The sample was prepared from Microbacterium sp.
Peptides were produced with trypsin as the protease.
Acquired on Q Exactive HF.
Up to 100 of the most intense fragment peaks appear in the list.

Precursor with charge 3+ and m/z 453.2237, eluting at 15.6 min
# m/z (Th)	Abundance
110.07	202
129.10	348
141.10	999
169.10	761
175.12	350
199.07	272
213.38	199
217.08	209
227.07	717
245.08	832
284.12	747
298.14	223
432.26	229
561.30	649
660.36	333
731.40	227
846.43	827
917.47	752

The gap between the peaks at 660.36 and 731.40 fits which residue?
Taking the difference yields 71.04, in agreement with alanine (A), residue mass 71.04.

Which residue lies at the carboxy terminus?
Arginine (R)

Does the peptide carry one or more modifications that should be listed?
No, there is none to report.

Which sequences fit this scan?
EDVPADAVEKER, probability 0.99

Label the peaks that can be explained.
mz,ion
141.10,int. PA-CO
169.10,int. PA
175.12,y1
217.08,a2
227.07,b2-H2O
245.08,b2
284.12,int. PAD
432.26,y3
561.30,y4
660.36,y5
731.40,y6
846.43,y7
917.47,y8